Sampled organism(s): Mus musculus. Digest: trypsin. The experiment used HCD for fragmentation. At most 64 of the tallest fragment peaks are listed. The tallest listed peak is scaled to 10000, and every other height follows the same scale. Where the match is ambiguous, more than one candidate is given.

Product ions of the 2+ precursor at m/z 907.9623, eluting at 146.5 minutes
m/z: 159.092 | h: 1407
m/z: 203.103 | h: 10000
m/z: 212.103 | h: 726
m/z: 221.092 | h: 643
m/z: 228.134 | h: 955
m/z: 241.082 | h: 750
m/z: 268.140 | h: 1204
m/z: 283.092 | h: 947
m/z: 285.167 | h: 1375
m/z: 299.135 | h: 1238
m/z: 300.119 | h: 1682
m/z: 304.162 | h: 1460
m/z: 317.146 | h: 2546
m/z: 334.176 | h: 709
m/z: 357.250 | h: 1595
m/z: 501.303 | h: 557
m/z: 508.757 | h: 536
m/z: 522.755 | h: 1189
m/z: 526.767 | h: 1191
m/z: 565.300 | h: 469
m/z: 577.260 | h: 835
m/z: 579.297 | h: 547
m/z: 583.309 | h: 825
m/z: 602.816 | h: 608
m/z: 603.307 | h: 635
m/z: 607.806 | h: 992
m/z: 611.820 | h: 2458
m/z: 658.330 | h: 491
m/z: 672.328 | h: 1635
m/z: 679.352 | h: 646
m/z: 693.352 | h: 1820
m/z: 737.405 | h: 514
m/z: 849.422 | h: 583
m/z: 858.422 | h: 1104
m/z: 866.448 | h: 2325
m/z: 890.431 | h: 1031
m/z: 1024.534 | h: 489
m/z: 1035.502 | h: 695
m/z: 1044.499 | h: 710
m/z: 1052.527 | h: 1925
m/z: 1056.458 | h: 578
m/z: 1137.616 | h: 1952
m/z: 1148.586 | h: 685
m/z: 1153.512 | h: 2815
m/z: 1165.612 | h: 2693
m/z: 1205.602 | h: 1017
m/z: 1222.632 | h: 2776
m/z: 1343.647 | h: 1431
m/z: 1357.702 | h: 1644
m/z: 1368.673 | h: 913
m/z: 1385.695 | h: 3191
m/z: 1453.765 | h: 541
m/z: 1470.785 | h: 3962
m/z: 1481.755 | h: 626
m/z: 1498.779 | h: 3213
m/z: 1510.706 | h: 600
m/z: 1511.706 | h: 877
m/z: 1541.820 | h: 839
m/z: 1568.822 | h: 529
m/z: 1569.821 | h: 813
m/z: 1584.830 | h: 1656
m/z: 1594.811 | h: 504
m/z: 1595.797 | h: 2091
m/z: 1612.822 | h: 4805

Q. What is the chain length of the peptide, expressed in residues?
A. 16 residues.

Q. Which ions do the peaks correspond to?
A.
| m/z | ion |
|---|---|
| 203.103 | y_2+ |
| 317.146 | y_3+ |
| 285.167 | b_2+ |
| 737.405 | b_7+ |
| 866.448 | b_8+ |
| 1052.527 | b_9+ |
| 526.767 | b_9++ |
| 1165.612 | b_10+ |
| 583.309 | b_10++ |
| 1222.632 | b_11+ |
| 611.820 | b_11++ |
| 1385.695 | b_12+ |
| 693.352 | b_12++ |
| 1498.779 | b_13+ |
| 1612.822 | b_14+ |
| 299.135 | y_3-H2O+ |
| 300.119 | y_3-NH3+ |
| 268.140 | b_2-NH3+ |
| 849.422 | b_8-NH3+ |
| 1035.502 | b_9-NH3+ |
| 1148.586 | b_10-NH3+ |
| 1205.602 | b_11-NH3+ |
| 602.816 | b_11-H2O++ |
| 603.307 | b_11-NH3++ |
| 1368.673 | b_12-NH3+ |
| 1481.755 | b_13-NH3+ |
| 1594.811 | b_14-H2O+ |
| 1595.797 | b_14-NH3+ |
| 1024.534 | a_9+ |
| 1137.616 | a_10+ |
| 1357.702 | a_12+ |
| 1470.785 | a_13+ |
| 1584.830 | a_14+ |
| 212.103 | int. NP |
| 221.092 | int. GY |
| 228.134 | int. IN |
| 334.176 | int. IGY |
| 159.092 | imm W |

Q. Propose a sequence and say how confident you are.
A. QRPGQGLEWIGYINPS
Reliability: secure
Lower-ranked matches: none